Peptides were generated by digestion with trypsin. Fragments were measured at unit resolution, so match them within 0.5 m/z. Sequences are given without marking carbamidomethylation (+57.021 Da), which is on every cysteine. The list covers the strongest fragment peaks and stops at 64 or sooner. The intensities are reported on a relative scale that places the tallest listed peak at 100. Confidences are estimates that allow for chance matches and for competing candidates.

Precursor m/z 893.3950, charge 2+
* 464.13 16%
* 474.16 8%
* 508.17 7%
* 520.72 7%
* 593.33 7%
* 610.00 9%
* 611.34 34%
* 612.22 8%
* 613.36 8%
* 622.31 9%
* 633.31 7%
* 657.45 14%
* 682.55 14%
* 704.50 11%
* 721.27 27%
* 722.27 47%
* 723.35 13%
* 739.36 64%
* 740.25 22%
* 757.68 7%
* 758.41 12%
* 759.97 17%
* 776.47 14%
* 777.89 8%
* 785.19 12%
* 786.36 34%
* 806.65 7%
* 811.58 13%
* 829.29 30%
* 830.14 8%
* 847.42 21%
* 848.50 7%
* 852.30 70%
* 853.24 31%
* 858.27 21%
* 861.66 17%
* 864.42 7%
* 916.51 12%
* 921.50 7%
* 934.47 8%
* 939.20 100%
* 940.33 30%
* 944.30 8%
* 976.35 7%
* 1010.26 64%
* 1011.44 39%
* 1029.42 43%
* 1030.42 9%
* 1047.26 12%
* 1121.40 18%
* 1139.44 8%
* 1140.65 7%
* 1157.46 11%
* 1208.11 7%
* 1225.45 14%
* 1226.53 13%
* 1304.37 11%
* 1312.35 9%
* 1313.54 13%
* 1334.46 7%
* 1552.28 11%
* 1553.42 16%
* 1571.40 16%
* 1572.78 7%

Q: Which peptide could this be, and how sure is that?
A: TLGDSSSQASLQM(+15.99)DDSK 99%

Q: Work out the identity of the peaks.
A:
| m/z | ion |
|---|---|
| 464.13 | y4 |
| 611.34 | y5 |
| 739.36 | y6 |
| 852.30 | y7 |
| 939.20 | y8 |
| 1010.26 | y9 |
| 1225.45 | y11 |
| 613.36 | y11^2+ |
| 1312.35 | y12 |
| 757.68 | y14^2+ |
| 1571.40 | y15 |
| 786.36 | y15^2+ |
| 474.16 | b5 |
| 776.47 | b8 |
| 847.42 | b9 |
| 934.47 | b10 |
| 1047.26 | b11 |
| 593.33 | y5-H2O |
| 721.27 | y6-H2O |
| 722.27 | y6-NH3 |
| 921.50 | y8-H2O |
| 1121.40 | y10-NH3 |
| 829.29 | b9-H2O |
| 1029.42 | b11-H2O |
| 1157.46 | b12-H2O |
| 1304.37 | b13-H2O |
| 612.22 | y5 isotope |
| 723.35 | y6-NH3 isotope |
| 740.25 | y6 isotope |
| 830.14 | b9-H2O isotope |
| 848.50 | b9 isotope |
| 853.24 | y7 isotope |
| 940.33 | y8 isotope |
| 1011.44 | y9 isotope |
| 1226.53 | y11 isotope |

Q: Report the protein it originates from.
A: Inositol hexakisphosphate kinase 1 (KCS1, Q12494), residues 603 to 619.

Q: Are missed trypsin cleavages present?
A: There are none.